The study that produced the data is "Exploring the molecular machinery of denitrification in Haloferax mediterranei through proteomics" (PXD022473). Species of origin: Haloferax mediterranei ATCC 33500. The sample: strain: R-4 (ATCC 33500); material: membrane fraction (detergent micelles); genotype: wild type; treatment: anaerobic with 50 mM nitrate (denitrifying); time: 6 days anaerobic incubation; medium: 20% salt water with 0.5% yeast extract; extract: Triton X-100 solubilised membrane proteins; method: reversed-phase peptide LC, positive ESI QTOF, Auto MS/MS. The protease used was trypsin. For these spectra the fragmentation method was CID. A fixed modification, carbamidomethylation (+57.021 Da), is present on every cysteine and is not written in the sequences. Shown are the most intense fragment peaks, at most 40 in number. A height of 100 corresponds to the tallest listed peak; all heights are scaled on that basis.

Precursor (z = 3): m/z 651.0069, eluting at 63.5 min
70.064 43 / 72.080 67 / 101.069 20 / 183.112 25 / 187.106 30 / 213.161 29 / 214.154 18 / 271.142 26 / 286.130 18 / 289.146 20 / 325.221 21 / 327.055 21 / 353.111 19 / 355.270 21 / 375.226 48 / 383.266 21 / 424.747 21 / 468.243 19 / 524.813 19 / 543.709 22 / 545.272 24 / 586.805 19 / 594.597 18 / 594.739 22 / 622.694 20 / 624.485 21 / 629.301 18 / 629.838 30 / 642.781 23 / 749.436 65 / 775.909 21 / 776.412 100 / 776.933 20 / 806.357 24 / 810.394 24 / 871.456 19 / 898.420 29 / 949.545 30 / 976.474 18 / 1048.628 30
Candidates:
  EAAQPAGN[Deamidated]YVTVPLNIHR	0.55
  something else	0.45
Neutral mass: 1949.999 Da
Peaks accounted for: {"70.064": "immonium P", "72.080": "immonium V", "101.069": "immonium Q", "375.226": "y6^2", "524.813": "y9^2", "749.436": "y6", "776.412": "y14^2", "949.545": "y8", "1048.628": "y9"}